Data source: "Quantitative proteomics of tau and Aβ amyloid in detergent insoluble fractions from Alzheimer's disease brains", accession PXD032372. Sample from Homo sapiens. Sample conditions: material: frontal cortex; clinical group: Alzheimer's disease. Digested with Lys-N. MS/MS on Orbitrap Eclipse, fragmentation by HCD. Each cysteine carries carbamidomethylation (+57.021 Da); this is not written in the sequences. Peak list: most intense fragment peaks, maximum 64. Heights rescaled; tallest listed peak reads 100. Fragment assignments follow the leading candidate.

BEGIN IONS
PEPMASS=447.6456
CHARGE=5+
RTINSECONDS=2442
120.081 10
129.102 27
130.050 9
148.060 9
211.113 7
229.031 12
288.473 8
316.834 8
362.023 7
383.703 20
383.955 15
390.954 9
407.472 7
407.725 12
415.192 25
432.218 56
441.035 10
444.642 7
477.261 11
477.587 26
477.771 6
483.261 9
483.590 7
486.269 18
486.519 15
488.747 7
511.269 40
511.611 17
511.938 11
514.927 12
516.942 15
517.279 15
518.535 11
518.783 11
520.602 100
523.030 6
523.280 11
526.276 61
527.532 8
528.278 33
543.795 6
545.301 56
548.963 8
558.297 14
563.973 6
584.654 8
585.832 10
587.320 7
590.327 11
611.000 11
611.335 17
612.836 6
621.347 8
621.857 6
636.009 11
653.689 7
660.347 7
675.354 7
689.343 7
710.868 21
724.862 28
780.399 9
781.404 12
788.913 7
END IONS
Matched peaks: 148.06 (y1 +E), 432.22 (y3 +RQ), 545.30 (y4 +I), 585.83 (y9++), 621.35 (y10++ +A), 590.33 (y14+++), 636.01 (y15+++ +H), 483.26 (b12+++), 788.91 (b13++ +E), 526.28 (b13+++), 563.97 (b14+++ +L), 653.69 (b16+++ +IR), 130.05 (y1-H2O), 415.19 (y3-NH3), 528.28 (y4-NH3), 612.84 (y10-NH3++), 488.75 (b8-NH3++), 780.40 (b13-NH3++)
Leading candidate: KAEHERELALRNELIRQE 0.99
Molecular formula: C94H160N32O31
Theoretical neutral mass: 2233.1927 Da
Error: -0.5 ppm
Backbone bonds with an ion: 10 of 17
Protein: Spectrin beta chain, non-erythrocytic 1 (SPTBN1, Q01082)
Residues: 401-418
Protein's organism: Homo sapiens
Neutral mass: 2233.192 Da
Order not fixed by the main ion series: K1-E3, E5-L8, L10-N12